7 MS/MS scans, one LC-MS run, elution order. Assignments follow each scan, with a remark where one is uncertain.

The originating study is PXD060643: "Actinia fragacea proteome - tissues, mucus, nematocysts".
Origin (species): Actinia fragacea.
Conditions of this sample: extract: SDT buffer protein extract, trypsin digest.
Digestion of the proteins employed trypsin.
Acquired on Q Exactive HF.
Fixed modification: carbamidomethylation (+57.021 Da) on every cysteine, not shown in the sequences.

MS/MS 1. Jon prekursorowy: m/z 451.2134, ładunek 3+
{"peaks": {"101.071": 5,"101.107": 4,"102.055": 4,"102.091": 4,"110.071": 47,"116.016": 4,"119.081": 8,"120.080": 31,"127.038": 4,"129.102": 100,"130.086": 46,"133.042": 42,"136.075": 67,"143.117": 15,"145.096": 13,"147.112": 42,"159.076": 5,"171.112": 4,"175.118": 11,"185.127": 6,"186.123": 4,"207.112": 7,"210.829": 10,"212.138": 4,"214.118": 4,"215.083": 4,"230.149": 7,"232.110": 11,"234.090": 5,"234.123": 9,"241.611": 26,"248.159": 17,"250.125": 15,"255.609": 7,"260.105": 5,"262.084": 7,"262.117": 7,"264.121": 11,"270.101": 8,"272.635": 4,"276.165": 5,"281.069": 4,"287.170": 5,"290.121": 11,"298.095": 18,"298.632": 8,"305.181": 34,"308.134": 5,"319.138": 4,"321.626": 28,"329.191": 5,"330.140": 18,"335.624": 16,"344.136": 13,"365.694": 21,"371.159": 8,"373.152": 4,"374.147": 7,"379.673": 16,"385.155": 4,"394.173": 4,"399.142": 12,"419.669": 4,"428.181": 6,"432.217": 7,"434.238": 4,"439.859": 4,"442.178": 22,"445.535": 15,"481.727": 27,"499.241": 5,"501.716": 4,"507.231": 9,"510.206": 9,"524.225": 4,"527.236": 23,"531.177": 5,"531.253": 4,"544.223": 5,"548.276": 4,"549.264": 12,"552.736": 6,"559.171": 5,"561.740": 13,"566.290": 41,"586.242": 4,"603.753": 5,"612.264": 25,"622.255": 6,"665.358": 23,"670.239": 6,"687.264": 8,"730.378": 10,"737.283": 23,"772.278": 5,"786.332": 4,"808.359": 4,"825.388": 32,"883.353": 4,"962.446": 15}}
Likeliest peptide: KTCHCVNFGTK (0.99)
Peak assignments:
y1: 147.112
y2: 248.159
y3: 305.181
y5: 566.290
y6: 665.358
y7: 825.388
y8: 962.446
y8²⁺: 481.727
y9²⁺: 561.740
y10²⁺: 612.264
b2: 230.149
b4: 527.236
b4²⁺: 264.121
b5: 687.264
b5²⁺: 344.136
b6: 786.332
b8²⁺: 524.225
b9²⁺: 552.736
y1-H2O: 129.102
y1-NH3: 130.086
y3-H2O: 287.170
y4-H2O: 434.238
y5-H2O: 548.276
y5-NH3: 549.264
y7-NH3: 808.359
y10-NH3²⁺: 603.753
b2-H2O: 212.138
b3-NH3: 373.152
b4-NH3: 510.206
b4-NH3²⁺: 255.609
b5-NH3: 670.239
b5-NH3²⁺: 335.624
b6-NH3²⁺: 385.155
b7-NH3: 883.353
b7-NH3²⁺: 442.178
b9-NH3²⁺: 544.223
a1: 101.107
a4: 499.241
parent-NH3³⁺: 445.535
int GT: 159.076
int VN-CO: 186.123
int VN: 214.118
int CV-CO: 232.110
int TC-CO: 234.090
int NF-CO: 234.123
int CV: 260.105
int TC: 262.084
int NF: 262.117
int CH-CO: 270.101
int CH: 298.095
int NFG: 319.138
int CVN: 374.147
int TCH: 399.142
int TCHC: 559.171
H immonium: 110.071
F immonium: 120.080
C(cam) immonium: 133.042

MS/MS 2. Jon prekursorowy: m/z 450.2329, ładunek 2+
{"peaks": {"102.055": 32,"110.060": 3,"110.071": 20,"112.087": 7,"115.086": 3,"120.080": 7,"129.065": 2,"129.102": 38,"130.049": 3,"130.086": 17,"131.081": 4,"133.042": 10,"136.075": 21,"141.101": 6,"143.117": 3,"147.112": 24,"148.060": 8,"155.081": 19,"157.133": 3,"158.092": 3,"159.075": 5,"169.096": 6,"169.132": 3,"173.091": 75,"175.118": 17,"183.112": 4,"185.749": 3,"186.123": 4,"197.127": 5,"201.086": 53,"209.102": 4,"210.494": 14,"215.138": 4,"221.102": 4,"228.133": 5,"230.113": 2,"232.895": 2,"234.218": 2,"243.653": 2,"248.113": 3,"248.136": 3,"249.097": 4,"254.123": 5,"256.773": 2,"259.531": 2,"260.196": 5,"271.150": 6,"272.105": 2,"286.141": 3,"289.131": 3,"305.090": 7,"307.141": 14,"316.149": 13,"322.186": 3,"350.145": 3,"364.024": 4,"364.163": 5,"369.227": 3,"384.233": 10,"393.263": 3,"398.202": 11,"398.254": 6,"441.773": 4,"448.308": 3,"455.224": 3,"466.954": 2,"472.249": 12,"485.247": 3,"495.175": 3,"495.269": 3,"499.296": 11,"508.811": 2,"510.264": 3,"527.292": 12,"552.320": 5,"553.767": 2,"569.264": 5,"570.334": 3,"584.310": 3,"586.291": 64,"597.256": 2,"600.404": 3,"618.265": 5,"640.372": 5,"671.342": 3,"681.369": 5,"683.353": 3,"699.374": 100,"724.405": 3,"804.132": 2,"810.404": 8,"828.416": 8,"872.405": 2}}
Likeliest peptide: AEINRPAE (0.99)
Peak assignments:
y1: 148.060
y3: 316.149
y4: 472.249
y5: 586.291
y6: 699.374
y7: 828.416
b2: 201.086
b5: 584.310
b6: 681.369
y1-H2O: 130.049
y4-NH3: 455.224
y5-NH3: 569.264
y7-H2O: 810.404
a2: 173.091
int PA-CO: 141.101
int PA: 169.096
int IN: 228.133
int NR: 271.150
int INR: 384.233
E immonium: 102.055
R-NH3 immonium: 112.087

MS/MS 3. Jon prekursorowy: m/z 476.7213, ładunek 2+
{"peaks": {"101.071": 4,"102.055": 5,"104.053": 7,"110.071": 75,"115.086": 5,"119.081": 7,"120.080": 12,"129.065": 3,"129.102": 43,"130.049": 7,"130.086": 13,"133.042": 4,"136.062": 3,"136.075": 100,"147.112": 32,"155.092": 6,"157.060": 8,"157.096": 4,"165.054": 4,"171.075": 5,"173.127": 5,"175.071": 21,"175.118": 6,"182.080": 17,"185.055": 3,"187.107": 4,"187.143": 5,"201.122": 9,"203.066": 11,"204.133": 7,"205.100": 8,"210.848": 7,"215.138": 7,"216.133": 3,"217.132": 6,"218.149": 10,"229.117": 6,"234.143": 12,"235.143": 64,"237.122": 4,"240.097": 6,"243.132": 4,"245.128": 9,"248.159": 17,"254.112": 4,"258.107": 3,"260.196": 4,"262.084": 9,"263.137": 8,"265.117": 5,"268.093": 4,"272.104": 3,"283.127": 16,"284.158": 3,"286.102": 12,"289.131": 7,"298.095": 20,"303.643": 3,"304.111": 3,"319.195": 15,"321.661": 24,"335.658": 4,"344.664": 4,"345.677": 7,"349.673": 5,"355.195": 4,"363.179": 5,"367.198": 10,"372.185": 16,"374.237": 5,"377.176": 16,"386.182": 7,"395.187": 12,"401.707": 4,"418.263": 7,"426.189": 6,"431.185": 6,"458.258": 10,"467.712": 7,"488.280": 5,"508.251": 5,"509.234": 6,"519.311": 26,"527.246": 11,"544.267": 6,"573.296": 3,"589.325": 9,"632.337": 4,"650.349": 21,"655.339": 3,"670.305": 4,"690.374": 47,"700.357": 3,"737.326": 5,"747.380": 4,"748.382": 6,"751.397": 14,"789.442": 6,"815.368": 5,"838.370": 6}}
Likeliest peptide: not identified

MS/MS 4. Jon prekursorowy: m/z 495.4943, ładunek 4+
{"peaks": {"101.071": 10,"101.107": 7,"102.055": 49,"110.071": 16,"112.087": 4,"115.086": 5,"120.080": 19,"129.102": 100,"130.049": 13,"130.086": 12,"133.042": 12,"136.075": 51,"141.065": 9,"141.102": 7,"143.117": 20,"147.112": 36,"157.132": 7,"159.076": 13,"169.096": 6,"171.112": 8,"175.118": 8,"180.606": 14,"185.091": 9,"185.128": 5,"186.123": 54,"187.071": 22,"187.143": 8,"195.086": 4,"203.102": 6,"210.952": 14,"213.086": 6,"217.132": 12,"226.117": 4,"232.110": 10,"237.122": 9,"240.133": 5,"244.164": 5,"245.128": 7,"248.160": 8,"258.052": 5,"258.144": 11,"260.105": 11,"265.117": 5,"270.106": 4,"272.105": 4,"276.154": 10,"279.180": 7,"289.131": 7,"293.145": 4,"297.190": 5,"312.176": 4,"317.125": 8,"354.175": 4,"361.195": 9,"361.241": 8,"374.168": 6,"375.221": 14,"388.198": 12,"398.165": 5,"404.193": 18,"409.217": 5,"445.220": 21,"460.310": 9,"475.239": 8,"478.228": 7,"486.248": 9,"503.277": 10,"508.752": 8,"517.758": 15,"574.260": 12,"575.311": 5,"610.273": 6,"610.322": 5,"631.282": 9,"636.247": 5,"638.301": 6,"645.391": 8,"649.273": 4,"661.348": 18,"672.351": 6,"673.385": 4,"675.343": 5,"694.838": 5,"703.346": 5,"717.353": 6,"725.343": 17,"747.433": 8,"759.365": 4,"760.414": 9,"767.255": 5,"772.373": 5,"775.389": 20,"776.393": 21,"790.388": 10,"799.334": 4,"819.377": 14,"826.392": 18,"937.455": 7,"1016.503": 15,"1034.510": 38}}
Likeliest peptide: KCVGEGEGKPFEGTQVEK (0.99)
Peak assignments:
y1: 147.112
y2: 276.154
y3: 375.221
y4: 503.277
y6: 661.348
y7: 790.388
y8: 937.455
y9: 1034.510
y9²⁺: 517.758
y13²⁺: 703.346
b2: 289.131
b3: 388.198
b4: 445.220
b5: 574.260
b6: 631.282
y1-H2O: 129.102
y1-NH3: 130.086
y2-H2O: 258.144
y4-NH3: 486.248
y7-H2O: 772.373
y9-H2O: 1016.503
y9-H2O²⁺: 508.752
y13-NH3²⁺: 694.838
b2-NH3: 272.105
b8-H2O: 799.334
a1: 101.107
int CVG: 317.125
int PFE: 374.168
Q immonium: 101.071
E immonium: 102.055
F immonium: 120.080
C(cam) immonium: 133.042

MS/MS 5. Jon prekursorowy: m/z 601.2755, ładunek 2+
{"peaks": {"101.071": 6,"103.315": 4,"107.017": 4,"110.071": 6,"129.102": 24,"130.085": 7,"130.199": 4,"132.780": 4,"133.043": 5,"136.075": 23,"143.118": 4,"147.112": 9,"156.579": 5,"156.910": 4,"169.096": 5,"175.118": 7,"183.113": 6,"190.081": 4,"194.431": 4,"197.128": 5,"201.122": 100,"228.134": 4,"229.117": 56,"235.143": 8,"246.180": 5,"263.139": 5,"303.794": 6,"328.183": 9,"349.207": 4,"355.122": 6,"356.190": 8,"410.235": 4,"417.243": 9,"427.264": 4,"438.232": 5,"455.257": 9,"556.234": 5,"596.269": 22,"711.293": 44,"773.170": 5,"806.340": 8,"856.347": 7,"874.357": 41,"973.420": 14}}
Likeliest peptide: DIVYN[Deamidated]SCTTK (0.99)
Peak assignments:
y1: 147.112
y3: 349.207
y5: 596.269
y6: 711.293
y7: 874.357
y8: 973.420
b2: 229.117
b3: 328.183
y1-H2O: 129.102
y1-NH3: 130.085
y7-H2O: 856.347
a2: 201.122
int VY-CO: 235.143
int VY: 263.139
C(cam) immonium: 133.043
Y immonium: 136.075

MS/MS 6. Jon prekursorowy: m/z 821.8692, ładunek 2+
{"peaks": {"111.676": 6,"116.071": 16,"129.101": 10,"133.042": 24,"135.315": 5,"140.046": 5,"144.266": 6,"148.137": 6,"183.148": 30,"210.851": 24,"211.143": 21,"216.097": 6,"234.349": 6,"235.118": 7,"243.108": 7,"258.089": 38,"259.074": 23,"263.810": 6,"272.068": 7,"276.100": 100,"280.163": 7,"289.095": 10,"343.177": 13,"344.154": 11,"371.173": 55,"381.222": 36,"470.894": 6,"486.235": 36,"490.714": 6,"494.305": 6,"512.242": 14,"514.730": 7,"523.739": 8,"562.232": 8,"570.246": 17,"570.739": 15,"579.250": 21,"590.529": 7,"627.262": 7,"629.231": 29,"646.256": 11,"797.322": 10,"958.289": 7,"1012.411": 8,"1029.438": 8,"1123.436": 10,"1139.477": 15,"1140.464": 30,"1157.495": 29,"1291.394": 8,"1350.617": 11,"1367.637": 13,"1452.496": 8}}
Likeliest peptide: QCNKDPATNQPICP (0.90)
Peak assignments:
y1: 116.071
y2: 276.100
y4: 486.235
b2: 289.095
b5: 646.256
b9: 1029.438
b10: 1157.495
b10²⁺: 579.250
b12: 1367.637
y2-H2O: 258.089
y3-H2O: 371.173
b2-NH3: 272.068
b5-NH3: 629.231
b7-NH3: 797.322
b9-NH3: 1012.411
b10-H2O: 1139.477
b10-NH3: 1140.464
b10-H2O²⁺: 570.246
b10-NH3²⁺: 570.739
int PI-CO: 183.148
int PI: 211.143
int TN: 216.097
int NQ: 243.108
int TNQ: 344.154
int PATNQ: 512.242
C(cam) immonium: 133.042

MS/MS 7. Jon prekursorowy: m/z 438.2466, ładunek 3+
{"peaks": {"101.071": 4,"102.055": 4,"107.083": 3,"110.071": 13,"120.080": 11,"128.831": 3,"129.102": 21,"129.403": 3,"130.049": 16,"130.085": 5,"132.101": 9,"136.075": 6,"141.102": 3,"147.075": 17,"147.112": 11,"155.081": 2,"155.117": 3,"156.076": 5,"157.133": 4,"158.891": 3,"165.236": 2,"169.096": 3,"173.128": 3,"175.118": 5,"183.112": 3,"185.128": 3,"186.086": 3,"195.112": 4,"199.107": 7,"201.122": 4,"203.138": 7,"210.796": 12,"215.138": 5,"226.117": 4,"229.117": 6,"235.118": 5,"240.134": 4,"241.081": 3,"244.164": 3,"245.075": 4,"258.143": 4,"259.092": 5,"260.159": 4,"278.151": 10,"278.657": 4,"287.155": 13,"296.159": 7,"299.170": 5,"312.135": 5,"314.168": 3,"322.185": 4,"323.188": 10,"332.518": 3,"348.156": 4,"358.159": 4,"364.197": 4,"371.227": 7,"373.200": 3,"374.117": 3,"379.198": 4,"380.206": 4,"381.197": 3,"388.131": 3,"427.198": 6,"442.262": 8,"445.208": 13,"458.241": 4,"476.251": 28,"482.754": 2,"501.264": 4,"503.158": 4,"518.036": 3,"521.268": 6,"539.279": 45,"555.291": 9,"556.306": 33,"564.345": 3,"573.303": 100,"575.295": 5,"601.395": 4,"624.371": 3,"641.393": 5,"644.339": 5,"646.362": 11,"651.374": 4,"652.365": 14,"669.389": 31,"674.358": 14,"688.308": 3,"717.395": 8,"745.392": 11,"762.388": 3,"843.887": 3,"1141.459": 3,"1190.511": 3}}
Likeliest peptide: KEIANLAPPTMK (0.99)
Peak assignments:
y1: 147.112
y2: 278.151
y3: 379.198
y4: 476.251
y5: 573.303
y5²⁺: 287.155
y6: 644.339
b2: 258.143
b3: 371.227
b4: 442.262
b5: 556.306
b5²⁺: 278.657
b6: 669.389
y1-H2O: 129.102
y1-NH3: 130.085
y4-H2O: 458.241
y5-H2O: 555.291
b2-H2O: 240.134
b5-NH3: 539.279
b6-H2O: 651.374
b6-NH3: 652.365
b11-NH3²⁺: 575.295
a6: 641.393
int AP-CO: 141.102
int IA-CO: 157.133
int AP: 169.096
int IA: 185.128
int AN: 186.086
int PP: 195.112
int PT: 199.107
int PPT: 296.159
int IAN: 299.170
int EIA: 314.168
int PPTM: 427.198
E immonium: 102.055